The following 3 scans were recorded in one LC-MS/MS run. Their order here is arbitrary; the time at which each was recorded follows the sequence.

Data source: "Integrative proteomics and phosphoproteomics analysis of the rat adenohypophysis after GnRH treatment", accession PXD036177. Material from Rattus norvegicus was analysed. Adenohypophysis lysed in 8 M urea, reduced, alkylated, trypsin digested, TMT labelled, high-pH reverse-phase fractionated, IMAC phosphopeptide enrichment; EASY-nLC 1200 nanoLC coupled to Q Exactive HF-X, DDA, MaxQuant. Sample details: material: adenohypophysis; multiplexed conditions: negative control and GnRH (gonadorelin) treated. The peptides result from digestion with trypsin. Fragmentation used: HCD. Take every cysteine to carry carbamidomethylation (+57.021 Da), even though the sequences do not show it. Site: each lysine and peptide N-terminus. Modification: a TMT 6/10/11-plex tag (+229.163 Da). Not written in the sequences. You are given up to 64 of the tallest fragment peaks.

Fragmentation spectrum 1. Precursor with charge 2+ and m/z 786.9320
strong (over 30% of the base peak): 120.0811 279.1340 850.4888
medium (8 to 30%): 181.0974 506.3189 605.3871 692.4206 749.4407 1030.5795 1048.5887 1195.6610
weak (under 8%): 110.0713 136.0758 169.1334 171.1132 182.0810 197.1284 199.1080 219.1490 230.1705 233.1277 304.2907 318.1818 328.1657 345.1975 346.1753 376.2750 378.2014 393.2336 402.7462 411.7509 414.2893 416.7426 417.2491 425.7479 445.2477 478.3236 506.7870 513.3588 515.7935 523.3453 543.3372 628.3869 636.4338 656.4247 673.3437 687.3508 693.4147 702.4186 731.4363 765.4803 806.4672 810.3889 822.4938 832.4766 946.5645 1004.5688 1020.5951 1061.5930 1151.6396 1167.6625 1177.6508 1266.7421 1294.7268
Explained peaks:
- 182.0810: y1
- 279.1340: y2
- 378.2014: y3
- 393.2336: b1
- 506.3189: b2
- 605.3871: b3
- 692.4206: b4
- 749.4407: b5
- 850.4888: b6
- 1048.5887: b8
- 1195.6610: b9
- 1294.7268: b10
- 731.4363: b5-H2O
- 832.4766: b6-H2O
- 1030.5795: b8-H2O
- 1177.6508: b9-H2O
- 478.3236: a2
- 822.4938: a6
- 1020.5951: a8
- 1167.6625: a9
- 169.1334: VP-CO internal
- 171.1132: TP-CO internal
- 181.0974: TP-H2O internal
- 197.1284: VP internal
- 199.1080: TP internal
- 328.1657: PTF-H2O internal
- 346.1753: PTF internal
- 445.2477: PTFV internal
- 120.0811: immonium F
- 136.0758: immonium Y
- 230.1705: whole tag
Proposed sequence: YIVSGTPTFVPY
Est. probability: 0.99
Eluted at 50.8 min

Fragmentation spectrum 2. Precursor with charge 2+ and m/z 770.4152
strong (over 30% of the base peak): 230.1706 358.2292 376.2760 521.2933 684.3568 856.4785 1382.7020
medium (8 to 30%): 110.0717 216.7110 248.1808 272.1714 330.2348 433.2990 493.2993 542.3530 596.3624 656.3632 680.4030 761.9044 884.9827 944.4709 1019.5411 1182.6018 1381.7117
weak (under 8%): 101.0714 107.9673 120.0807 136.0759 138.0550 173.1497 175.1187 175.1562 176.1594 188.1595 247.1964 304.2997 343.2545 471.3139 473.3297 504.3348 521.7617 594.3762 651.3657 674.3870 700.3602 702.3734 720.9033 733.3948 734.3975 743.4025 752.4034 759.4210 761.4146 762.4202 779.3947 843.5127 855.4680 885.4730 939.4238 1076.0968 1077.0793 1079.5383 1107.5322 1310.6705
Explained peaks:
- 376.2760: y1
- 433.2990: y2
- 596.3624: y3
- 759.4210: y4
- 856.4785: y5
- 1019.5411: y6
- 1182.6018: y7
- 358.2292: b1
- 521.2933: b2
- 684.3568: b3
- 944.4709: b5
- 1107.5322: b6
- 330.2348: a1
- 493.2993: a2
- 656.3632: a3
- 1079.5383: a6
- 761.4146: prec-H2O²⁺
- 761.9044: prec-NH3²⁺
- 101.0714: immonium Q
- 136.0759: immonium Y
- 230.1706: whole tag
Proposed sequence: QYYPYYGK
Est. probability: 0.99
Eluted at 33.7 min

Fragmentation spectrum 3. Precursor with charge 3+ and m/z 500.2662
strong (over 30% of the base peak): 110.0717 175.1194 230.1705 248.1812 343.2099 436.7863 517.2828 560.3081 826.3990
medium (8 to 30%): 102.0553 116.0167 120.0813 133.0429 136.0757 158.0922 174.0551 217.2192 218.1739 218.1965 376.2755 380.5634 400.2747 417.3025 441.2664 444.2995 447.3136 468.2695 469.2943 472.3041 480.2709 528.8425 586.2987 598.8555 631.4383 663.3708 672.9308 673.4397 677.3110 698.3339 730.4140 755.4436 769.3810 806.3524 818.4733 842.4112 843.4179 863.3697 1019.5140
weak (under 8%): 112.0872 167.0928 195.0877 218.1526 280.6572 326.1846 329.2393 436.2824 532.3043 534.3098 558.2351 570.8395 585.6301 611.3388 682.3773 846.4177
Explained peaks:
- 175.1194: y1
- 343.2099: y3
- 480.2709: y4
- 698.3339: y5
- 769.3810: y6
- 826.3990: y7
- 329.2393: b1
- 400.2747: b2
- 560.3081: b3
- 730.4140: b5
- 1019.5140: b7
- 158.0922: y1-NH3
- 326.1846: y3-NH3
- 110.0717: immonium H
- 112.0872: immonium R-NH3
- 133.0429: immonium C(cam)
- 230.1705: whole tag
Proposed sequence: VACIGAW(+31.99)HPAR
Est. probability: 0.90
Eluted at 29.6 min